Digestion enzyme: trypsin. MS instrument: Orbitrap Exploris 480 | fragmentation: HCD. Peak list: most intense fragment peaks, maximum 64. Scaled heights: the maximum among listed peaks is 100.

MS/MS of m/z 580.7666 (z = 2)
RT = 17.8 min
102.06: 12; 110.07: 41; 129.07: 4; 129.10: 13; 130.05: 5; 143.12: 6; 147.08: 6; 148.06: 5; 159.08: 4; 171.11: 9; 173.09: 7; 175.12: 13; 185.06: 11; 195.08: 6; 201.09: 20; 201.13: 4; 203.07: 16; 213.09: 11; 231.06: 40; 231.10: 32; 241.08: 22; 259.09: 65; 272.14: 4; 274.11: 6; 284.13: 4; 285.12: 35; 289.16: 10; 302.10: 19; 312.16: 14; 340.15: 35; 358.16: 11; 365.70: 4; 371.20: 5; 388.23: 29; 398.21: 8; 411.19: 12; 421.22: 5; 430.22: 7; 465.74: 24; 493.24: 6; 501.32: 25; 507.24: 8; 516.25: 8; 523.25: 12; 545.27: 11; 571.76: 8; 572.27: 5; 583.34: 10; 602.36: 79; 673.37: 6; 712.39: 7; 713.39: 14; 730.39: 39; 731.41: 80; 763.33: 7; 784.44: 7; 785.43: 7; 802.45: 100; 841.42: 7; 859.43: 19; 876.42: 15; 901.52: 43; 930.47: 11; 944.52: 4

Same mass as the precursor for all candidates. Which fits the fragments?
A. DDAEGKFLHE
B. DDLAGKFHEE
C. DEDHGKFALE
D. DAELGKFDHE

Final answer: A, DDAEGKFLHE.

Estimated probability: 99%
Annotated peaks: imm E at 102.06, imm H at 110.07, y1-H2O at 130.05, y1 at 148.06, a2 at 203.07, b2 at 231.06, a3 at 274.11, y2 at 285.12, b3 at 302.10, y6²⁺ at 365.70, y3 at 398.21, y7-H2O²⁺ at 421.22, y7²⁺ at 430.22, y8²⁺ at 465.74, b9²⁺ at 507.24, y9²⁺ at 523.25, y4 at 545.27, precursor-H2O²⁺ at 571.76, y5 at 673.37, y6-H2O at 712.39, y6 at 730.39, b7 at 763.33, y7-H2O at 841.42, y7 at 859.43, b8 at 876.42, y8 at 930.47